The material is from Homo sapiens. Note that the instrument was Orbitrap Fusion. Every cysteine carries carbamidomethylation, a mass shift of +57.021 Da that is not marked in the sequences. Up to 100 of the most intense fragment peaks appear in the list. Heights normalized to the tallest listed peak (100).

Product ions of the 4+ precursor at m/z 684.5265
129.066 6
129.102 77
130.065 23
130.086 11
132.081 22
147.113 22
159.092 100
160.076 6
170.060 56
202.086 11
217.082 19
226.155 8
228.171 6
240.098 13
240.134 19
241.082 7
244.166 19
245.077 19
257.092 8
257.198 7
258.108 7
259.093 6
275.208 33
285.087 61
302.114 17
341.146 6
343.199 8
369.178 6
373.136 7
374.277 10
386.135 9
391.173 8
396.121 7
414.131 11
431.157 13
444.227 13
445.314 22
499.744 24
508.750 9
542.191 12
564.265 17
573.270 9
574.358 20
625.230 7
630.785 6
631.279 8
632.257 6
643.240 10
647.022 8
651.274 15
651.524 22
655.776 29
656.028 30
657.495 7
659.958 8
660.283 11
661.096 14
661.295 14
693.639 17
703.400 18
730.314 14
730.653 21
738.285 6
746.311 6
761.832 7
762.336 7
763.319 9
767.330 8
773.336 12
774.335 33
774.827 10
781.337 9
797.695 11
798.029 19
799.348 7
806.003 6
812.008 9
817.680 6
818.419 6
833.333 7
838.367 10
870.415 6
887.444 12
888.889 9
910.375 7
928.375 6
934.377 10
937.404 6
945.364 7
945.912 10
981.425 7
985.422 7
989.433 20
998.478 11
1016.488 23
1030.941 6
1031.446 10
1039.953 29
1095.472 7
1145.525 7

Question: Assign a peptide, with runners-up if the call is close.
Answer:
  WDEQTSNTKGDDDEES(ph)DEEAVKK | 0.99

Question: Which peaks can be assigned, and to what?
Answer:
y1-H2O: 129.102
y1-NH3: 130.086
y1: 147.113
immonium W: 159.092
y2-H2O: 257.198
y2: 275.208
b2: 302.114
y6-H2O^2: 343.199
internal DEQ: 373.136
y3: 374.277
b3: 431.157
y8-H3PO4^2: 444.227
y4: 445.314
y9-H3PO4^2: 508.750
b4-NH3: 542.191
y10-H3PO4^2: 573.270
y5: 574.358
y11-H3PO4^2: 630.785
y11-H3PO4^2 isotope: 631.279
b5-NH3: 643.240
y6: 703.400
b13-NH3^2: 738.285
y7: 818.419
y15-H3PO4^2: 838.367
y8-H3PO4: 887.444
y16-H3PO4^2: 888.889
b8-NH3: 945.364
y17-H3PO4^2: 945.912
y8: 985.422
y18-H3PO4^2: 989.433
y9-H3PO4: 1016.488
y19-H3PO4^2: 1039.953
y10-H3PO4: 1145.525

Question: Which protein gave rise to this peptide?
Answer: U4/U6 small nuclear ribonucleoprotein Prp3 (PRPF3, O43395), residues 604 to 626.

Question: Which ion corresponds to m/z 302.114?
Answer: For m/z 302.114, the assignment is b2: the first 2 residues (WD), charge 1+.

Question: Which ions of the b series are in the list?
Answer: b2 and b3.